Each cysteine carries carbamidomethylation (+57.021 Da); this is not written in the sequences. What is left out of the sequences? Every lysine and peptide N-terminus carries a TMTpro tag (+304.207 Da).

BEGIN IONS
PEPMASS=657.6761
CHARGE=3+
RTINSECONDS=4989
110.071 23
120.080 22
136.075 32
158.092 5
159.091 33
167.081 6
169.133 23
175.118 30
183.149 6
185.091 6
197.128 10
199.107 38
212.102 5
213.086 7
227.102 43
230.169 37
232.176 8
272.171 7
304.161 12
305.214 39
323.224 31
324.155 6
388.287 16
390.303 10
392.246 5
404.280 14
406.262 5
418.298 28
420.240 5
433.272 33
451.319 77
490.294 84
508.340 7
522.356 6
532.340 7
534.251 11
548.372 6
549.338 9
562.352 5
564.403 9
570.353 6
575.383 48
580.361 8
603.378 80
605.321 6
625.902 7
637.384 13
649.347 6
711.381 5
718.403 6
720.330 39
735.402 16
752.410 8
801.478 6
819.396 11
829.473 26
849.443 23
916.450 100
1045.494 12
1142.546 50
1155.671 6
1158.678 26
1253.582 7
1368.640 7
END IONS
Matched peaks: y1 +R at 175.118, y2 +E at 304.161, y4 +TE at 534.251, y5 +W at 720.330, y6 +V at 819.396, y7 +P at 916.450, y8 +E at 1045.494, y9 +P at 1142.546, y11 +PE at 1368.640, b1 +Q at 433.272, b2 +G at 490.294, b3 +L at 603.378, b5 +PE at 829.473, y1-NH3 at 158.092, y10-H2O at 1253.582, a3 at 575.383, a5 at 801.478, int PV-CO at 169.133, int PV at 197.128, int PE-CO at 199.107, int PE at 227.102, int PEP at 324.155, imm W at 159.091, tag ion at 305.214
Match: QGLPEPEPVWTEER - 99%
Modified residues: only the fixed ones
Elemental formula: C82[13C]7H136N20[15N]2O28
Calculated monoisotopic mass: 1970.0070 Da
Precursor error: -0.3 ppm
Matched intensity: 58%
Protein's organism: Mus musculus
Precursor neutral mass: 1970.006 Da

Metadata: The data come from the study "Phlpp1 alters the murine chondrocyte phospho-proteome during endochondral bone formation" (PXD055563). Biological source: Mus musculus. Recorded for this sample: material: chondrocytes; extract: total protein (unenriched); fraction: 02. Digested with trypsin. Note that the instrument was Orbitrap Fusion Lumos.